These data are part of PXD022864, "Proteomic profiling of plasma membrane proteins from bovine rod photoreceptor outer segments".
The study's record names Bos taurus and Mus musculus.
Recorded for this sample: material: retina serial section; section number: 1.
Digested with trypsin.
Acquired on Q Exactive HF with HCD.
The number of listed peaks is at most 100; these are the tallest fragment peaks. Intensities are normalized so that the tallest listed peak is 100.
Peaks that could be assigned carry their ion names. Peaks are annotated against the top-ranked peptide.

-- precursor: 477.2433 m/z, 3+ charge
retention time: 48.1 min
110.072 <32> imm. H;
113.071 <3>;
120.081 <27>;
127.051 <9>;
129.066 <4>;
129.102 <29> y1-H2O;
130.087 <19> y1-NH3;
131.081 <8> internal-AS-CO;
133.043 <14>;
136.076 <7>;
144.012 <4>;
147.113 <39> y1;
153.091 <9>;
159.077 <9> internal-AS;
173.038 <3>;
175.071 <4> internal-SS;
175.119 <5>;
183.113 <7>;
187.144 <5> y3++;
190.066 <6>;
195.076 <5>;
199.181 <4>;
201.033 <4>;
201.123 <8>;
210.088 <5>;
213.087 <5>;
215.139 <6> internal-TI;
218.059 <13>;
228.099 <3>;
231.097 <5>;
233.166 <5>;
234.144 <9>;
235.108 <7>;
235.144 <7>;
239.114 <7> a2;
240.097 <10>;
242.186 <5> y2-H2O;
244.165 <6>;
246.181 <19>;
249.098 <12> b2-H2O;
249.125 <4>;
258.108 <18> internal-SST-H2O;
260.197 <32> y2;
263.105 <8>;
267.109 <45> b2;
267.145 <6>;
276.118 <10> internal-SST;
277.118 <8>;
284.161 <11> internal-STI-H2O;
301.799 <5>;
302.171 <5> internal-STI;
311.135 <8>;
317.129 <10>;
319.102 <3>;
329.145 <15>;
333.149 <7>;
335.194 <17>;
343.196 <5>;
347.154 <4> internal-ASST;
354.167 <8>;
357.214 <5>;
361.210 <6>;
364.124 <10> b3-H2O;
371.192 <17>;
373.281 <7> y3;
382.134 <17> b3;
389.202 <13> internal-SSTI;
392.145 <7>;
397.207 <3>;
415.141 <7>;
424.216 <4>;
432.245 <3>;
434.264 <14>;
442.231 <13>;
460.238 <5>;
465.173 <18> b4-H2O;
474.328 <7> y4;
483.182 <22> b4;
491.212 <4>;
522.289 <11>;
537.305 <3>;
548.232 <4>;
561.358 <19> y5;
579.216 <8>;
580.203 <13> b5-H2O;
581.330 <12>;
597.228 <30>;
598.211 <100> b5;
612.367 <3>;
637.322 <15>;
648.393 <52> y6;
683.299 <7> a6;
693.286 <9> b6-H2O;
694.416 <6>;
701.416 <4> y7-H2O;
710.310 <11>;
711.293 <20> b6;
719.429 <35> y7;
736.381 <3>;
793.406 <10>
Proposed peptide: HEDTN(deam)LASSTIIK
Confidence: 95%
Calculated monoisotopic mass: 1428.7096 Da | Precursor mass error: -1.1 ppm | Matched intensity: 56% | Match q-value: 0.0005